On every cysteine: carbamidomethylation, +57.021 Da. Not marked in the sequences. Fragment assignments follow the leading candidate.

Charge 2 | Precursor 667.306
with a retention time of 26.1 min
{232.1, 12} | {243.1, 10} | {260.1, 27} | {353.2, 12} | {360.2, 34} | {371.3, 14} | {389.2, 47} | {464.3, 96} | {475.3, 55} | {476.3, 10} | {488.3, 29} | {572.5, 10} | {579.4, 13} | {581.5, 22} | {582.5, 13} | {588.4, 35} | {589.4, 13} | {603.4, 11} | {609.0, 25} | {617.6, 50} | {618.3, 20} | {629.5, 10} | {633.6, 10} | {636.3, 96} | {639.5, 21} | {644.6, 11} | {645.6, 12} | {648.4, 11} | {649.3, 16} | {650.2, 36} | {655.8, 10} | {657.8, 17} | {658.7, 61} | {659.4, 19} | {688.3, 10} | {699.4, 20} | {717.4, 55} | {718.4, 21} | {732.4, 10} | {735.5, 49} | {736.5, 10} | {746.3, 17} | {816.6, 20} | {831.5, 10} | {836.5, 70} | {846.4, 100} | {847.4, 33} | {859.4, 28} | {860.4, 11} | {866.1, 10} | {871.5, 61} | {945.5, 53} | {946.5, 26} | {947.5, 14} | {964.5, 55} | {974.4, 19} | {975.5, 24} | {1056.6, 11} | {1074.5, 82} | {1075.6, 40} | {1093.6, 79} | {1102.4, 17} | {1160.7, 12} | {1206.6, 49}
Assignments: y4 (360.2) | y5 +D (475.3) | y6 +L (588.4) | y7 +E (717.4) | y8 +E (846.4) | y9 +V (945.5) | y10 +E (1074.5) | b2 +VC (260.1) | b3 +E (389.2) | b4 +V (488.3) | b6 +EE (746.3) | b7 +L (859.4) | b8 +D (974.4) | b10 +GA (1102.4) | y7-H2O (699.4) | y10-H2O (1056.6) | b3-H2O (371.3) | a7 (831.5) | y2 or a2 (232.1) | precursor-H2O(2+) (658.7) | y5 M+1 (476.3) | y6 M+1 (589.4) | y7 M+1 (718.4) | y8 M+1 (847.4) | b7 M+1 (860.4) | y9 M+1 (946.5) | y10 M+1 (1075.6)
Interpretation: VCEVEELDGAGR [0.99]
Molecular formula: C53H88N16O22S; Share of listed intensity explained: 46%; Bond coverage: 8 of 11; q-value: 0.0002; Observed mass: 1332.597 Da

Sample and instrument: The sample was taken from Mycobacterium tuberculosis variant bovis BCG. Vesicle proteins (10 µg) separated by 12% SDS-PAGE, Coomassie stained, 4 gel pieces per lane excised, reduced, alkylated, trypsin in-gel digested; nanoLC-MS/MS on Orbitrap Velos Pro with Advance UHPLC. Experimental condition: strain: BCG; material: membrane vesicles; extract: SDS-PAGE in-gel tryptic digest. Proteins were cut into peptides with trypsin. Mass spectrometer used: LTQ Orbitrap Velos Pro. MS2 resolution: low (0.5 m/z tolerance).